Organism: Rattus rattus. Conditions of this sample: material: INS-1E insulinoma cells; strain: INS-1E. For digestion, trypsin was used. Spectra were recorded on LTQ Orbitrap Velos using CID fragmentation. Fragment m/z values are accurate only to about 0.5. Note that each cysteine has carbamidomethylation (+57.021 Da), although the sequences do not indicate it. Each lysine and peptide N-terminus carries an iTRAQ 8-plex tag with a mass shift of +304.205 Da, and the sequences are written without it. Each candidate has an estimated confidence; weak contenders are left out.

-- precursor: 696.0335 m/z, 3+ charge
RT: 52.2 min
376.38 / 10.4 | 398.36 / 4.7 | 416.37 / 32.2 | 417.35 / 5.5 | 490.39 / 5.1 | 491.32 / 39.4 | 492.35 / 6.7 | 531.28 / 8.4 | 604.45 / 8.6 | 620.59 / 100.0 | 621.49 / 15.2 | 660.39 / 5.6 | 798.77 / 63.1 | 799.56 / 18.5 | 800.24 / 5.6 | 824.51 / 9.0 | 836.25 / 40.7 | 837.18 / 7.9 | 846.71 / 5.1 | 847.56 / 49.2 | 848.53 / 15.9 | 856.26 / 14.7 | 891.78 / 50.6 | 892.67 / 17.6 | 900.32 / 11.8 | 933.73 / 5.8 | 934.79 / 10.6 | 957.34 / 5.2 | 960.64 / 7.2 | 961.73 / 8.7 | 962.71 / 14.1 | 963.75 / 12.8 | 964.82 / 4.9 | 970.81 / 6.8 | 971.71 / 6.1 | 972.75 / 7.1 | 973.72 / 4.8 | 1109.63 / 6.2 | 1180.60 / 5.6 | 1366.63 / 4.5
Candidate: ADIQDIFYREDQIR (0.99)
Modifications: only the fixed ones
Elemental formula: C85[13C]7H144N25[15N]O29
Monoisotopic mass: 2085.0798 Da
Error: -0.5 ppm
Matched intensity: 66%
Cleavages seen: 10 of 13
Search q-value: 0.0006
Protein match: Small ribosomal subunit protein mS23 (Mrps23, D3ZIN7)
Protein positions: 58-71
Residues whose order the peaks leave open: Q4-D5, Y8-R9, I13-R14
Peaks accounted for:
416.37  y3
531.28  y4
660.39  y5
490.39  y7 2+
620.59  y9 2+
798.77  y12 2+
856.26  y13 2+
376.38  b1
491.32  b2
604.45  b3
847.56  b5
960.64  b6
836.25  b11 2+
900.32  b12 2+
398.36  y3-H2O
1109.63  y8-NH3
417.35  y3 isotope
492.35  b2 isotope
848.53  b5 isotope